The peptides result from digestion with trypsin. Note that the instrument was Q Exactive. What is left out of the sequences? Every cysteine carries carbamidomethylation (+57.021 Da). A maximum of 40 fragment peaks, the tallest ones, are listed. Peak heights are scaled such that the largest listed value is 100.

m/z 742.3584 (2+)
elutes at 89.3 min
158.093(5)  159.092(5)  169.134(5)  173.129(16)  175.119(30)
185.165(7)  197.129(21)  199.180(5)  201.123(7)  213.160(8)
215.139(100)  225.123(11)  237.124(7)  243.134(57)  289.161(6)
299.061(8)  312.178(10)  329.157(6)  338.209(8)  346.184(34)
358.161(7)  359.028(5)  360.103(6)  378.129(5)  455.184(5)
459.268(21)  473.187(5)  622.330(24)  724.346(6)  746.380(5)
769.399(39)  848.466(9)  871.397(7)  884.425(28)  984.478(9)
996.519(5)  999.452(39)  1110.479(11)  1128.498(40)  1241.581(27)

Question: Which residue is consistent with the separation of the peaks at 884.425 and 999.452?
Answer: For a gap of 115.027, the match is aspartate (D), with residue mass 115.027.

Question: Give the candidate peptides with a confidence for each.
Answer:
1. ELLEDDFYIGNR 99%

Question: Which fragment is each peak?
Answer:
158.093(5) [y1-NH3]  159.092(5) [none]  169.134(5) [none]  173.129(16) [none]  175.119(30) [y1]
185.165(7) [none]  197.129(21) [none]  199.180(5) [none]  201.123(7) [none]  213.160(8) [none]
215.139(100) [a2]  225.123(11) [b2-H2O]  237.124(7) [none]  243.134(57) [b2]  289.161(6) [y2]
299.061(8) [none]  312.178(10) [none]  329.157(6) [y3-NH3]  338.209(8) [b3-H2O]  346.184(34) [y3]
358.161(7) [internal-LED]  359.028(5) [none]  360.103(6) [internal-EDD]  378.129(5) [internal-DDF]  455.184(5) [none]
459.268(21) [y4]  473.187(5) [internal-LEDD]  622.330(24) [y5]  724.346(6) [none]  746.380(5) [none]
769.399(39) [y6]  848.466(9) [none]  871.397(7) [none]  884.425(28) [y7]  984.478(9) [none]
996.519(5) [none]  999.452(39) [y8]  1110.479(11) [y9-H2O]  1128.498(40) [y9]  1241.581(27) [y10]

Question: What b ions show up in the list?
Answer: b2.

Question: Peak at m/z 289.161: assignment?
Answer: The annotation at m/z 289.161 is y2, which stands for the last 2 residues (NR), charge 1+.

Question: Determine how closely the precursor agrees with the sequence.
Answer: The expected m/z is 742.3568, making the error +2.1 ppm.